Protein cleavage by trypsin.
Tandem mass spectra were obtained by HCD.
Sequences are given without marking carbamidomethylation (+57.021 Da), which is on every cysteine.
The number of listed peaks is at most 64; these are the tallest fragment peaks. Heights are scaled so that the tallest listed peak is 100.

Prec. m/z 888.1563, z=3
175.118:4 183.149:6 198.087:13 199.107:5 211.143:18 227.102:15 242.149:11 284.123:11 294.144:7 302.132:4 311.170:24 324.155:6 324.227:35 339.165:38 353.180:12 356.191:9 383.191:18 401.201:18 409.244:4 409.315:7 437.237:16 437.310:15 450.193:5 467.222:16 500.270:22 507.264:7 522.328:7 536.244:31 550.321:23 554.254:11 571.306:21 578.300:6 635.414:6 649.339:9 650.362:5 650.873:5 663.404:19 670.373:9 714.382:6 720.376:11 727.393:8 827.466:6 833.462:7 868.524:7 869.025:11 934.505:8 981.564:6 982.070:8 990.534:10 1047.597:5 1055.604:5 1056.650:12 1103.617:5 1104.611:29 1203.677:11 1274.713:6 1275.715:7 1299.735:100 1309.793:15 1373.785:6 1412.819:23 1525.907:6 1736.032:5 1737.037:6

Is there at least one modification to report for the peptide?
Yes, the following: cyclisation to pyroglutamate on the N-terminus.

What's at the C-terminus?
The residue is arginine (R).

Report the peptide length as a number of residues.
Residues: 23.

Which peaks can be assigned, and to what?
{"175.118": "y1", "714.382": "y6", "827.466": "y7", "990.534": "y8", "1103.617": "y9", "1299.735": "y11", "650.362": "y11(2+)", "1412.819": "y12", "1525.907": "y13", "1736.032": "y15", "868.524": "y15(2+)", "981.564": "y17(2+)", "339.165": "b3", "467.222": "b4", "554.254": "b5", "450.193": "b4-NH3", "536.244": "b5-H2O", "198.087": "a2", "311.170": "a3", "324.155": "int PEP", "324.227": "int PLI", "356.191": "int NLQ", "437.237": "int PEPL", "437.310": "int PLII", "550.321": "int PEPLI", "663.404": "int PEPLII", "869.025": "y15(2+)+i", "982.070": "y17(2+)+i", "1737.037": "y15+i"}

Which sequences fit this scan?
1. (pyro)-QNLQSFPEPLIIPVLYLTSLTHR (high)

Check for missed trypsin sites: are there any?
Missed cleavages: none.

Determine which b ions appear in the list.
b3, b4 and b5.

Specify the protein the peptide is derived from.
Bromodomain adjacent to zinc finger domain protein 1A (BAZ1A, Q9NRL2), residues 76 to 98.

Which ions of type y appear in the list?
y1, y6, y7, y8, y9, y11, y12, y13, y15 and y17.